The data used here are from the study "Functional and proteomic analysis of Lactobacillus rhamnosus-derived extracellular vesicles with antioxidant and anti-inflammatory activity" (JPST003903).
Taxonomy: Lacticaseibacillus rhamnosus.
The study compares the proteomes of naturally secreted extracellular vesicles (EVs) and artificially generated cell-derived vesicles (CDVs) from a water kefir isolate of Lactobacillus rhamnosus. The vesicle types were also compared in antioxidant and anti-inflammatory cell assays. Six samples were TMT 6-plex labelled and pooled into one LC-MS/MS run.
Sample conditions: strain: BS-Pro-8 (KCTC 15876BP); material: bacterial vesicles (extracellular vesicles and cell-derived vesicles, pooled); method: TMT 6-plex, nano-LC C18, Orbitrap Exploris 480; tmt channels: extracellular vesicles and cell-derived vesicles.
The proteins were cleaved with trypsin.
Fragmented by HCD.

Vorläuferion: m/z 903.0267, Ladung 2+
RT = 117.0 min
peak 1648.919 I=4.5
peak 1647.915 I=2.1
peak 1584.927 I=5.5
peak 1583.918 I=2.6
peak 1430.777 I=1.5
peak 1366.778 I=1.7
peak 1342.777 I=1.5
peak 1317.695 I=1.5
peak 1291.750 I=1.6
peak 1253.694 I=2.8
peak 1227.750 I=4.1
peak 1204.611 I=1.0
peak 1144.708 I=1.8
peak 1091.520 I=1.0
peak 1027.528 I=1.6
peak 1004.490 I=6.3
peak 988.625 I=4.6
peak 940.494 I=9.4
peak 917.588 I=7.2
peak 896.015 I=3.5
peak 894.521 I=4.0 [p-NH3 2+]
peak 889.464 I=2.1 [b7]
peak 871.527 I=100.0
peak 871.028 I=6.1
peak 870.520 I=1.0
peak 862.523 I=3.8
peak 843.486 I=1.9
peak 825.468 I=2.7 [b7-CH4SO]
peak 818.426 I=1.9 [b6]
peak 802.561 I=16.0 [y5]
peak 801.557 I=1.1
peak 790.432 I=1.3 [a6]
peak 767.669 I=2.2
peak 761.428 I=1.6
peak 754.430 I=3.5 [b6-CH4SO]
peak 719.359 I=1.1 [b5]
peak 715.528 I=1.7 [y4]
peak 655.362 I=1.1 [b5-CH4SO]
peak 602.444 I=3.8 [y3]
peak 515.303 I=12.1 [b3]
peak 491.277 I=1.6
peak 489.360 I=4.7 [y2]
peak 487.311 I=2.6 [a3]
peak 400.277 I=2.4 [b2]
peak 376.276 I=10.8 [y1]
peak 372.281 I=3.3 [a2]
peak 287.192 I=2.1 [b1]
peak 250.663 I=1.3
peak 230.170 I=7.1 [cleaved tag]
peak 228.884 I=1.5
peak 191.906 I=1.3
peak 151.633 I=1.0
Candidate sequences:
- (+229.16)-GIDM(+15.99)GVANSILIK(+229.16) (90%)
Mods: a TMT 6/10/11-plex tag on the N-terminus, oxidation on M4 and a TMT 6/10/11-plex tag on K13
Molecular formula: C74[13C]8H143N17[15N]2O23S
Theoretical neutral mass: 1804.0534 Da
Mass error: -8.1 ppm
Bonds covered: 11 of 12
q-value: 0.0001
Neutral mass: 1804.039 Da